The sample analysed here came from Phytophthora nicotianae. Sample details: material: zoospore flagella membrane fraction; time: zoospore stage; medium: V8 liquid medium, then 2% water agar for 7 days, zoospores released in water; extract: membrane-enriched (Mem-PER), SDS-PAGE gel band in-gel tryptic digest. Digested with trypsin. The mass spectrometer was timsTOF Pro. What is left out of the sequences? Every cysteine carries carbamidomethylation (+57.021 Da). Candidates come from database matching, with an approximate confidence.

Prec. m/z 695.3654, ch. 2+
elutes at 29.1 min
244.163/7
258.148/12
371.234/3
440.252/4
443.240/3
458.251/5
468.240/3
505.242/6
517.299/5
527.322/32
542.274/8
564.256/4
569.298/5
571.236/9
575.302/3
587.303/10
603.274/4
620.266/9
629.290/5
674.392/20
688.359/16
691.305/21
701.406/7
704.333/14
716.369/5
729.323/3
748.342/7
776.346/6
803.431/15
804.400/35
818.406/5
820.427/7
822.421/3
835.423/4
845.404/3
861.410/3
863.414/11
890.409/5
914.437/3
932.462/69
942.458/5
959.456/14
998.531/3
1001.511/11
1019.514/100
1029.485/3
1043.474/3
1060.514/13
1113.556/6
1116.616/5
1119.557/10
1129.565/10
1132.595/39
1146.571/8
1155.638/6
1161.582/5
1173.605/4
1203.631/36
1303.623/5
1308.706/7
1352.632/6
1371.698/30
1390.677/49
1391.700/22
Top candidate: SVALSEEFPSVPK (very strong, 99%)
Theoretical neutral mass: 1388.7187 Da
Mass error: -1.8 ppm
Matched intensity: 50%
Bond coverage: 8 of 12
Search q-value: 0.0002
Specificity: one end was not made by the enzyme
Residues the ladder does not order: S1-V2, P9-V11, P12-K13
Fragment annotation: y2 244.163; b3 258.148; b4 371.234; b5-H2O 440.252; y5 527.322; b6-H2O 569.298; b6 587.303; y6 674.392; y7 803.431; a8 835.423; b8-H2O 845.404; b8 863.414; y8 932.462; b9-H2O 942.458; y9-H2O 1001.511; y9 1019.514; b10-H2O 1029.485; y10 1132.595; b11 1146.571; y11 1203.631